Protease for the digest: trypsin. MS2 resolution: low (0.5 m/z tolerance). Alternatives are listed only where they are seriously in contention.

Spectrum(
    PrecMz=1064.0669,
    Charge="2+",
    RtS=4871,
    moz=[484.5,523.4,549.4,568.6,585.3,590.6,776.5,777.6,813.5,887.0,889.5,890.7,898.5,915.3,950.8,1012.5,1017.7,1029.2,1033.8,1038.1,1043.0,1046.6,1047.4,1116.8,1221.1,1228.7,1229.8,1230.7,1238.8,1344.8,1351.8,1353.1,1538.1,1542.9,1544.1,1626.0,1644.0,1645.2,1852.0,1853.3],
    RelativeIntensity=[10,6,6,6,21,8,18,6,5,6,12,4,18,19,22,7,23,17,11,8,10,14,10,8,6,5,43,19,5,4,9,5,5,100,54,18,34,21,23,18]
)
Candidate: NLAGKTPTDLVQLWQADTR
Certainty: 99%
Modified residues: none; Formula: C93H151N27O30; Calculated monoisotopic mass: 2126.1120 Da; Mass error: +3.4 ppm; Explained intensity: 80%; Backbone bonds with an ion: 12 of 18; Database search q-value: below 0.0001; Precursor neutral mass: 2126.119 Da
Identified fragments: {"484.5": "b(5)", "568.6": "b(6)-17", "585.3": "b(6)", "590.6": "y(5)", "776.5": "y(6)", "777.6": "y(6) 13C", "813.5": "y(14)-18^2", "889.5": "y(7)", "890.7": "y(7) 13C", "898.5": "b(9)", "915.3": "y(16)^2", "950.8": "y(17)^2", "1017.7": "y(8)", "1116.8": "y(9)", "1229.8": "y(10)", "1230.7": "y(10) 13C", "1238.8": "b(12)", "1344.8": "y(11)", "1351.8": "b(13)", "1538.1": "b(14)", "1542.9": "y(13)", "1544.1": "y(13) 13C", "1626.0": "y(14)-18", "1644.0": "y(14)", "1645.2": "y(14) 13C", "1852.0": "b(17)"}